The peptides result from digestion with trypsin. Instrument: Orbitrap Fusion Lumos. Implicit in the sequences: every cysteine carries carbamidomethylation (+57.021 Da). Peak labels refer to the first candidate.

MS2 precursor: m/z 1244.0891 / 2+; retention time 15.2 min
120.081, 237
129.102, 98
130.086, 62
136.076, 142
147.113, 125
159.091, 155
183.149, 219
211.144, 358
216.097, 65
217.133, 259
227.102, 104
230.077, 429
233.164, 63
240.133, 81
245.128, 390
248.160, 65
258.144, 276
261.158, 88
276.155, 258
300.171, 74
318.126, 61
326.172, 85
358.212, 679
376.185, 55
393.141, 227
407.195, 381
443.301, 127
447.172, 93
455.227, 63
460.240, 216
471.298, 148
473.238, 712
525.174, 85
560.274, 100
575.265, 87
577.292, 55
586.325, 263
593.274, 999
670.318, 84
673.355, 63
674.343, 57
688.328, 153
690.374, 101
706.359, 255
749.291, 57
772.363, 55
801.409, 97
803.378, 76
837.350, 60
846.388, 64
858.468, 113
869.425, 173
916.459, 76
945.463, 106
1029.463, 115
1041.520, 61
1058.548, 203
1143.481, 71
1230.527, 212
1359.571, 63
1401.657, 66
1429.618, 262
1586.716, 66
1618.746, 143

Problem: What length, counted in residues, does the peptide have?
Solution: Residues: 21.

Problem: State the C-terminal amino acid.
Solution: Lysine, symbol K.

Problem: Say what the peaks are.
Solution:
ion	m/z
y1+ +K	147.113
y2+ +E	276.155
y3+ +M	407.195
y4+ +W	593.274
y5+ +I	706.359
y6+ +Y	869.425
y7+ +C	1029.463
y8+ +N	1143.481
y9+ +S	1230.527
y11+ +AQ	1429.618
b2+ +LP	211.144
b3+ +F	358.212
b4+ +L	471.298
b5+ +D	586.325
b6+ +S	673.355
b7+ +Q	801.409
b10+ +TGV	1058.548
b15+	1618.746
y1-H2O+	129.102
y1-NH3+	130.086
y2-H2O+	258.144
y4-H2O+	575.265
b10-NH3+	1041.520
a2+	183.149
a4+	443.301
int SQ	216.097
int PF-CO	217.133
int FL-CO	233.164
int PF	245.128
int FL	261.158
int IW	300.171
int WM	318.126
int FLD	376.185
int WME	447.172
int PFLD	473.238
int SNCY	525.174
int PFLDS	560.274
int PFLDSQ	688.328
F immonium	120.081
Y immonium	136.076
W immonium	159.091

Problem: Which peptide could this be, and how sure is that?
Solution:
1) LPFLDSQTGVAQSNCYIWMEK, 0.99

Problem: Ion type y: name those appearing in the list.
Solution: y1, y2, y3, y4, y5, y6, y7, y8, y9 and y11.